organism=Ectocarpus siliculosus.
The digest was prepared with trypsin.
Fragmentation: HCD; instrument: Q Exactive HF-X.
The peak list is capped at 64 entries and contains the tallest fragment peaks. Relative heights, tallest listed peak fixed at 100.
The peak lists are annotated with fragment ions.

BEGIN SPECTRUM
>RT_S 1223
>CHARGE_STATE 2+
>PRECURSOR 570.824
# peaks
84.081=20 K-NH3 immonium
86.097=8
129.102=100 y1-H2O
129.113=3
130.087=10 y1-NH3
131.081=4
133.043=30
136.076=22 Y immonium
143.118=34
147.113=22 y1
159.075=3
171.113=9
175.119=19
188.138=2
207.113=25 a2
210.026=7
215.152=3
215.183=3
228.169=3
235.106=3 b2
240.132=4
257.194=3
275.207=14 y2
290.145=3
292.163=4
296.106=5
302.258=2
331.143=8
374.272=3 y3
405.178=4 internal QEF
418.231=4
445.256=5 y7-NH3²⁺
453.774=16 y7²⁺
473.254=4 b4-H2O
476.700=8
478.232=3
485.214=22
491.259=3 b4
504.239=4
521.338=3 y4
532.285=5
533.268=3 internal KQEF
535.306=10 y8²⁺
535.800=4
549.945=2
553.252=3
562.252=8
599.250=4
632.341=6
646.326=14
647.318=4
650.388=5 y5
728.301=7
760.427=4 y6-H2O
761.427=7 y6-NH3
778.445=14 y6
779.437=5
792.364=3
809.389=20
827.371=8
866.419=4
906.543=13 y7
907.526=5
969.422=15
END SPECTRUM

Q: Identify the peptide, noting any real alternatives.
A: AYKQEFVKK
Match probability: 99%

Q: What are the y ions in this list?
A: y1, y2, y3, y4, y5, y6, y7 and y8.

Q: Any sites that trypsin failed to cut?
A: The peptide has 2, after K3 and K8.